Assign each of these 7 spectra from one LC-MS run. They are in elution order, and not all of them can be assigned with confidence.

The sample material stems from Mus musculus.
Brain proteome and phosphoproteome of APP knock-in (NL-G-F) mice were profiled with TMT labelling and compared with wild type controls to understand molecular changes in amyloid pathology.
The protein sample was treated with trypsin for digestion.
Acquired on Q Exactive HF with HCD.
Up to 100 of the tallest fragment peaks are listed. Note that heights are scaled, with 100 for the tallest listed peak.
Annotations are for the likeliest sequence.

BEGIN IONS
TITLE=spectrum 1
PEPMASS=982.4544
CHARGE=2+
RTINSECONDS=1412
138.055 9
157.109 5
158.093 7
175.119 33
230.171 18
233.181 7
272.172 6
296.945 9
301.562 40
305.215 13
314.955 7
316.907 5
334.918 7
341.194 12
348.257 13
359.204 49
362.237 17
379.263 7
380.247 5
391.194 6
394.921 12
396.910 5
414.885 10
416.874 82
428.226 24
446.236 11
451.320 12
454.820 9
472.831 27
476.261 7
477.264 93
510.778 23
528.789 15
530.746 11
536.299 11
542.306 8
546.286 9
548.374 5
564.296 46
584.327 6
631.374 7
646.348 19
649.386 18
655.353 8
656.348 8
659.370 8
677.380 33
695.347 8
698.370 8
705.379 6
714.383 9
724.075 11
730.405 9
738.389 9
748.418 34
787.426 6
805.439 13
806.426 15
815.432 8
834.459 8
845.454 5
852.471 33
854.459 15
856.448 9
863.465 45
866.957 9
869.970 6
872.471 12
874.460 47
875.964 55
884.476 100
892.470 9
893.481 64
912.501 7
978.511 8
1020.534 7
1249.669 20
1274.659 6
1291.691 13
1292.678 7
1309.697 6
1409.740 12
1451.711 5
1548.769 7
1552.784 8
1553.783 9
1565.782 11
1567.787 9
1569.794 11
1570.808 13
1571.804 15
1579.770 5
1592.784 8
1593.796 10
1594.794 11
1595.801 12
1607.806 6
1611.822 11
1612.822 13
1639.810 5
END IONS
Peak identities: 175.119 [y1] | 359.204 [y3] | 362.237 [b1] | 477.264 [b2] | 564.296 [b3] | 677.380 [b4] | 748.418 [b5] | 805.439 [b6] | 157.109 [y1-H2O] | 158.093 [y1-NH3] | 341.194 [y3-H2O] | 428.226 [y4-H3PO4] | 584.327 [y5-H3PO4] | 698.370 [y6-H3PO4] | 546.286 [b3-H2O] | 659.370 [b4-H2O] | 730.405 [b5-H2O] | 787.426 [b6-H2O] | 874.460 [b7-H3PO4] | 536.299 [a3] | 649.386 [a4] | 305.215 [cleaved tag]
Putative IDs:
1) [TMTpro]-GDSLAGS[Phospho]PVNRS[Phospho]PSR 0.95
Backbone bonds with an ion: 8 of 14
Protein's organism: Mus musculus

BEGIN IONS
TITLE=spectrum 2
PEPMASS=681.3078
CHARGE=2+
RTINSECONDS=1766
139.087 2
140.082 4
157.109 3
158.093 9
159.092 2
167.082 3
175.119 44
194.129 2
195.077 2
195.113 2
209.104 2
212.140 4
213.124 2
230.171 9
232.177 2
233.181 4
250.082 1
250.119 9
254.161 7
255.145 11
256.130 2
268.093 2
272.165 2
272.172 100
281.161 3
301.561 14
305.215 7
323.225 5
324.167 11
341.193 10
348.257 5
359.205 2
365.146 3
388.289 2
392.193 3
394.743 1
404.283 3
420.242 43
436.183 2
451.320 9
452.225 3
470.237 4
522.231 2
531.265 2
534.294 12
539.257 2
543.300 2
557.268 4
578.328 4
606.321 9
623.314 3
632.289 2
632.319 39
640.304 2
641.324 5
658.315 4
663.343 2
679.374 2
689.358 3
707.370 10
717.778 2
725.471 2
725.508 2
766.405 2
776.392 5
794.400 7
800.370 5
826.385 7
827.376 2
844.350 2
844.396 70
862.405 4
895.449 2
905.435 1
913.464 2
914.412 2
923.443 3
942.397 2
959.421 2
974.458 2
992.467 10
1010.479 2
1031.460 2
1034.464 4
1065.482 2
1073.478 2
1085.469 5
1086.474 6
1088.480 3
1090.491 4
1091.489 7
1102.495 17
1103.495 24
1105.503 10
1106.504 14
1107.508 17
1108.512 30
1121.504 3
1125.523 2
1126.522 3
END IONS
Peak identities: 175.119 [y1] | 272.172 [y2] | 420.242 [b1] | 606.321 [b2] | 707.370 [b3] | 794.400 [b4] | 923.443 [b5] | 157.109 [y1-H2O] | 158.093 [y1-NH3] | 254.161 [y2-H2O] | 255.145 [y2-NH3] | 341.193 [y3-H3PO4] | 470.237 [y4-H3PO4] | 557.268 [y5-H3PO4] | 658.315 [y6-H3PO4] | 844.396 [y7-H3PO4] | 689.358 [b3-H2O] | 776.392 [b4-H2O] | 905.435 [b5-H2O] | 992.467 [b6-H3PO4] | 578.328 [a2] | 679.374 [a3] | 766.405 [a4] | 895.449 [a5] | 632.319 [prec-H3PO4++] | 159.092 [imm. W] | 305.215 [cleaved tag]
Putative IDs:
1) [TMTpro]-DWTSES[Phospho]PR 0.99
Backbone bonds with an ion: 7 of 7
Protein's organism: Mus musculus

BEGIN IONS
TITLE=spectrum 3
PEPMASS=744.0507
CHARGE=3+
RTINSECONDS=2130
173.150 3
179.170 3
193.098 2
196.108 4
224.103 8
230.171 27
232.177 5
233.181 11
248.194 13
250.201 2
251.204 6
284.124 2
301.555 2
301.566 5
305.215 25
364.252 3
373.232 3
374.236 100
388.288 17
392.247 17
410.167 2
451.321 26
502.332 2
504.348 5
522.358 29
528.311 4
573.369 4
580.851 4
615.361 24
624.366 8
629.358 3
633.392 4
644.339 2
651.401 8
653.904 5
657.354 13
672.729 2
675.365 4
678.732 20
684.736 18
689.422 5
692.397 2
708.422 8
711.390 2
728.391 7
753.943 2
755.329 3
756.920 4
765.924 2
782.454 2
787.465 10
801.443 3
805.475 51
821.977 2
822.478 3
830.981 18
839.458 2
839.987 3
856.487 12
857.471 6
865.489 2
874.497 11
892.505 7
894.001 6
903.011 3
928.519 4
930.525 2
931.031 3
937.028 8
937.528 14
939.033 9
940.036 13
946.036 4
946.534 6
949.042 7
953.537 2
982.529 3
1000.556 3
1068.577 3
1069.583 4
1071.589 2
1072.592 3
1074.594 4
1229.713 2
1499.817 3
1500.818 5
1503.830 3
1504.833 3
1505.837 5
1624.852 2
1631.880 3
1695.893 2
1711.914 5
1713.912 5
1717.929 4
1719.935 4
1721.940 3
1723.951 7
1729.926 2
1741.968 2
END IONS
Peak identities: 451.321 [y1] | 522.358 [y2] | 651.401 [y3] | 708.422 [y4] | 805.475 [y5] | 755.329 [b4] | 504.348 [y2-H2O] | 633.392 [y3-H2O] | 787.465 [y5-H2O] | 874.497 [y6-H3PO4] | 653.904 [y7-H3PO4++] | 689.422 [y8-H3PO4++] | 753.943 [y9-H3PO4++] | 782.454 [y10-H3PO4++] | 830.981 [y11-H3PO4++] | 528.311 [b3-H3PO4] | 657.354 [b4-H3PO4] | 728.391 [b5-H3PO4] | 580.851 [b6-H3PO4++] | 711.390 [prec-H3PO4+++] | 284.124 [internal PGE] | 305.215 [cleaved tag]
Putative IDs:
1) [TMTpro]-S[Phospho]PGEAK[TMTpro]S[Phospho]PGEAK[TMTpro] 0.99
Backbone bonds with an ion: 6 of 11
Protein's organism: Mus musculus

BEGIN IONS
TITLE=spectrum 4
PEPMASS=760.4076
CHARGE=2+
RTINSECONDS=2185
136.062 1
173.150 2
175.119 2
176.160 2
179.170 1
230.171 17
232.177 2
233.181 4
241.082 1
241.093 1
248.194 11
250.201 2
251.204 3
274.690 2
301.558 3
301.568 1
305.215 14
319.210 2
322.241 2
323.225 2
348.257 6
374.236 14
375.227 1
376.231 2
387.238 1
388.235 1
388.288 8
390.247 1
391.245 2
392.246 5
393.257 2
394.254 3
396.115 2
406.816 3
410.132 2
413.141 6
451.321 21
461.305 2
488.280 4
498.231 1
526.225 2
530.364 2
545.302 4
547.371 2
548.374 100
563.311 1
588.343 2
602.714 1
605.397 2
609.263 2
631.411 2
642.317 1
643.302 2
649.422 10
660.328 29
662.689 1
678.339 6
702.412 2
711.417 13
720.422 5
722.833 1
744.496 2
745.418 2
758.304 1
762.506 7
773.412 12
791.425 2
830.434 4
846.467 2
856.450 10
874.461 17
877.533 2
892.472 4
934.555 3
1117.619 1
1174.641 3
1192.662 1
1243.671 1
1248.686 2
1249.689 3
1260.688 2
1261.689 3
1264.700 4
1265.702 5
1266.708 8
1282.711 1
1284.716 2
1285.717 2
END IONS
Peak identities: 451.321 [y1] | 548.374 [y2] | 649.422 [y3] | 762.506 [y4] | 877.533 [y5] | 934.555 [y6] | 758.304 [b4] | 530.364 [y2-H2O] | 631.411 [y3-H2O] | 744.496 [y4-H2O] | 488.280 [b2-H3PO4] | 545.302 [b3-H3PO4] | 660.328 [b4-H3PO4] | 773.412 [b5-H3PO4] | 874.461 [b6-H3PO4] | 711.417 [prec-H3PO4++] | 305.215 [cleaved tag]
Putative IDs:
1) [TMTpro]-S[Phospho]NGDLTPK[TMTpro] 0.99
Backbone bonds with an ion: 6 of 7
Protein's organism: Mus musculus

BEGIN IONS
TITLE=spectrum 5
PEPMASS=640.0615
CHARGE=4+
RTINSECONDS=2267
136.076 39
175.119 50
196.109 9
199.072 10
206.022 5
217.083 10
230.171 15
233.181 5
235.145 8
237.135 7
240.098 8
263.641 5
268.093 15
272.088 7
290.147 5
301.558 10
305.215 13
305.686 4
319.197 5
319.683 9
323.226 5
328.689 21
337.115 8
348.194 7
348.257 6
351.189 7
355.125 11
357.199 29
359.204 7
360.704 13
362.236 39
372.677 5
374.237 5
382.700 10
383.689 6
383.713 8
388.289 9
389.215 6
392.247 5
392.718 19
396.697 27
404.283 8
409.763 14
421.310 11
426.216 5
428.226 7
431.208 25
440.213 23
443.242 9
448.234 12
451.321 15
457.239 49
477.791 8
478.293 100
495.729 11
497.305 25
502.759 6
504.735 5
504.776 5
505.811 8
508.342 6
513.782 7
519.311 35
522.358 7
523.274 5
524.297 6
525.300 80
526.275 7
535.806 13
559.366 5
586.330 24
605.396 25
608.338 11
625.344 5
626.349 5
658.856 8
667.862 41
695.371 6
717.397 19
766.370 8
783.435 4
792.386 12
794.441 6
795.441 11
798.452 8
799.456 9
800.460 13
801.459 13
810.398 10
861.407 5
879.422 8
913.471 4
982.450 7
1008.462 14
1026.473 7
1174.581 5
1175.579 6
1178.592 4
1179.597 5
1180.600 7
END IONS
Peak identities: 451.321 [y1] | 508.342 [y2] | 605.396 [y3] | 409.763 [y5++] | 478.293 [y6++] | 319.197 [y6+++] | 535.806 [y7++] | 586.330 [y8++] | 667.862 [y9++] | 717.397 [y10++] | 362.236 [b1] | 525.300 [b2] | 626.349 [b3] | 658.856 [y9-H2O++] | 1008.462 [y15-NH3++] | 608.338 [b3-H2O] | 695.371 [b4-H3PO4] | 810.398 [b5-H3PO4] | 1026.473 [b7-H3PO4] | 497.305 [a2] | 351.189 [internal HGR] | 136.076 [imm. Y] | 305.215 [cleaved tag]
Putative IDs:
1) [TMTpro]-GYTS[Phospho]DSEVYTDHGRPGK[TMTpro] 0.65
2) [TMTpro]-GYTSDS[Phospho]EVYTDHGRPGK[TMTpro] 0.30
Protein's organism: Mus musculus

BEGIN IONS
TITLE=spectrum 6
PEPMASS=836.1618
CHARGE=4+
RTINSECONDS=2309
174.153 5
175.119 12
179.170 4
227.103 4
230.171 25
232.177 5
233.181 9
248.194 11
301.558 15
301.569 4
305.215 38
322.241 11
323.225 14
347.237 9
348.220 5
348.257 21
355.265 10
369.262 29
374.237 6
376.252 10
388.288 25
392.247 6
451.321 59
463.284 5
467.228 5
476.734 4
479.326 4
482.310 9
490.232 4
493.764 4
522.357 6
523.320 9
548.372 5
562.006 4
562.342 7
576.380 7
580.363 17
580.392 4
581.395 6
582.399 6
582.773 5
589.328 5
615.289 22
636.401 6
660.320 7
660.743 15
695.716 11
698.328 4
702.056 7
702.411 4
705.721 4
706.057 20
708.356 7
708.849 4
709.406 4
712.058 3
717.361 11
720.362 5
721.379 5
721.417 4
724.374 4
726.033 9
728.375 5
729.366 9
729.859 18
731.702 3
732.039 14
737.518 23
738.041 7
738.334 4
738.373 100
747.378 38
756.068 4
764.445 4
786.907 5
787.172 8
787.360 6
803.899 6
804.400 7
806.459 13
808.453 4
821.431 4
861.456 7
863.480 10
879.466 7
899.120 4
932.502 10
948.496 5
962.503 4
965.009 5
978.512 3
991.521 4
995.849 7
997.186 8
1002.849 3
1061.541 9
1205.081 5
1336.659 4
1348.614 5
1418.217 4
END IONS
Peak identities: 451.321 [y1] | 580.363 [y2] | 709.406 [y3] | 806.459 [y4] | 863.480 [y5] | 737.518 [b1] | 369.262 [b1++] | 482.310 [b3++] | 562.342 [b7+++] | 728.375 [b11+++] | 932.502 [y6-H3PO4] | 1061.541 [y7-H3PO4] | 305.215 [cleaved tag]
Putative IDs:
1) [TMTpro]-K[TMTpro]PESSK[TMTpro]DS[Phospho]SEDES[Phospho]GPEEK[TMTpro] 0.30
2) [TMTpro]-K[TMTpro]PESSK[TMTpro]DSS[Phospho]EDES[Phospho]GPEEK[TMTpro] 0.25
3) [TMTpro]-K[TMTpro]PES[Phospho]SK[TMTpro]DSSEDES[Phospho]GPEEK[TMTpro] 0.15
4) [TMTpro]-K[TMTpro]PESS[Phospho]K[TMTpro]DSSEDES[Phospho]GPEEK[TMTpro] 0.15
5) something unlisted 0.15
Protein's organism: Mus musculus

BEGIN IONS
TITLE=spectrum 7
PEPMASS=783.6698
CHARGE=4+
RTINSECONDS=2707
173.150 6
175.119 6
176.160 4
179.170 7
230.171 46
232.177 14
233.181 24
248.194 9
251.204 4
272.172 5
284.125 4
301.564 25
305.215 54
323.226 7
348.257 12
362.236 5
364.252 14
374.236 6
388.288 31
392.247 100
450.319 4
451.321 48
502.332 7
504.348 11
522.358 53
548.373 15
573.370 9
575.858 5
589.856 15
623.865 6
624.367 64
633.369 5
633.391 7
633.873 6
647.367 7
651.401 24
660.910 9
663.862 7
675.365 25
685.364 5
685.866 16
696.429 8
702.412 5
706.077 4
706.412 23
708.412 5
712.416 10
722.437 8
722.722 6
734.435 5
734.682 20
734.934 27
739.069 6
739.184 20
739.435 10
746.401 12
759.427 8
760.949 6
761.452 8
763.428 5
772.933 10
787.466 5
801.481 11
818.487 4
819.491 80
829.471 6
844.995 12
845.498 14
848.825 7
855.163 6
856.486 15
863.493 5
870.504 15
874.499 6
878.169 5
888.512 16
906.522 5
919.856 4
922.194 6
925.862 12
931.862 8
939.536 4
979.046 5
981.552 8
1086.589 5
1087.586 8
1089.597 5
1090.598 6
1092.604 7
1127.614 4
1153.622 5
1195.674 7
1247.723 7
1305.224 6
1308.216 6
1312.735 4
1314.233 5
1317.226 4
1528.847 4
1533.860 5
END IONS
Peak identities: 451.321 [y1] | 522.358 [y2] | 651.401 [y3] | 722.437 [y4] | 819.491 [y5] | 392.247 [b1] | 675.365 [b4] | 746.401 [b5] | 589.856 [b6++] | 504.348 [y2-H2O] | 633.391 [y3-H2O] | 801.481 [y5-H2O] | 888.512 [y6-H3PO4] | 660.910 [y7-H3PO4++] | 696.429 [y8-H3PO4++] | 760.949 [y9-H3PO4++] | 844.995 [y11-H3PO4++] | 1247.723 [b7-H3PO4] | 624.367 [b7-H3PO4++] | 708.412 [b9-H3PO4++] | 772.933 [b10-H3PO4++] | 364.252 [a1] | 647.367 [a4] | 284.125 [internal PGE] | 787.466 [internal PGEAK[TMTpro]] | 305.215 [cleaved tag] | 761.452 [y9-H3PO4++ isotope] | 845.498 [y11-H3PO4++ isotope]
Putative IDs:
1) [TMTpro]-SPGEAK[TMTpro]S[Phospho]PAEAK[TMTpro]S[Phospho]PAEAK[TMTpro] 0.99
Backbone bonds with an ion: 9 of 17
Protein's organism: Mus musculus